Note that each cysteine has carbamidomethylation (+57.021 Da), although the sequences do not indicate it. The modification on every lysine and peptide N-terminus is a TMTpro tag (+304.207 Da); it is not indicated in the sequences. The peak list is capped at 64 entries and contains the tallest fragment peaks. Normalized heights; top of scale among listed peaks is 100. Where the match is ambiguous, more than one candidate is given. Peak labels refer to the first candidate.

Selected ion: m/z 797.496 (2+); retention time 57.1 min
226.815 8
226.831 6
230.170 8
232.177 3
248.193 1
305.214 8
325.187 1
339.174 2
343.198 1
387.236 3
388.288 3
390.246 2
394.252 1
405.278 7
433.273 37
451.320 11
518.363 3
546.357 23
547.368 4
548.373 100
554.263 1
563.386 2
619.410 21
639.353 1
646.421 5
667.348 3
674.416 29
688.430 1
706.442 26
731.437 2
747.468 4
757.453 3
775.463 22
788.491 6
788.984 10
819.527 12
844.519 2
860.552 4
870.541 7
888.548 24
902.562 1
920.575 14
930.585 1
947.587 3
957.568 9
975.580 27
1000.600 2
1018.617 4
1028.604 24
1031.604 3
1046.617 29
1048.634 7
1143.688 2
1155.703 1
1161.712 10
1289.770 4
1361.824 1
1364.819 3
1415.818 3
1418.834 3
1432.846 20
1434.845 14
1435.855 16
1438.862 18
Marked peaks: 451.32 [y1 +K] | 548.37 [y2 +P] | 619.41 [y3 +A] | 706.44 [y4 +S] | 819.53 [y5 +L] | 920.58 [y6 +T] | 1048.63 [y7 +Q] | 1161.71 [y8 +L] | 433.27 [b1 +Q] | 546.36 [b2 +L] | 674.42 [b3 +Q] | 775.46 [b4 +T] | 888.55 [b5 +L] | 975.58 [b6 +S] | 1046.62 [b7 +A] | 688.43 [y4-H2O] | 902.56 [y6-H2O] | 1031.60 [y7-NH3] | 757.45 [b4-H2O] | 870.54 [b5-H2O] | 957.57 [b6-H2O] | 1028.60 [b7-H2O] | 405.28 [a1] | 518.36 [a2] | 646.42 [a3] | 747.47 [a4] | 860.55 [a5] | 947.59 [a6] | 1018.62 [a7] | 788.49 [precursor-H2O²⁺] | 788.98 [precursor-NH3²⁺] | 325.19 [int. LQT-H2O] | 343.20 [int. LQT] | 305.21 [tag ion]
Candidates, best first:
#1 QLQTLSAPK: near certain, 99%
Theoretical neutral mass: 1592.9747 Da
Matched intensity: 78%
Cleavages seen: 8 of 8
From protein: Outer membrane protein beta-barrel domain-containing protein (Bd3226, Q6MID6)
Position in protein: 90-98
Stretches of unproven order: none

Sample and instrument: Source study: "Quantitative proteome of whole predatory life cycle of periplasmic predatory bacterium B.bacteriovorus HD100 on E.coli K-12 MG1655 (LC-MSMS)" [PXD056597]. The sample derives from Bdellovibrio bacteriovorus HD100. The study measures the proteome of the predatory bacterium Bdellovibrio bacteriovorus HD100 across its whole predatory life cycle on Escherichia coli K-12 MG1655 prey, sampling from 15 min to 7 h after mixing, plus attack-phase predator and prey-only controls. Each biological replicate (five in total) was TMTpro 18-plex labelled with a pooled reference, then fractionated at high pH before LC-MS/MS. Experimental condition: strain: HD100 and K-12 MG1655; material: cell pellet; genotype: wild type; medium: Ca/HEPES buffer. Proteins were cut into peptides with trypsin. The peptides were measured on Orbitrap Fusion Lumos.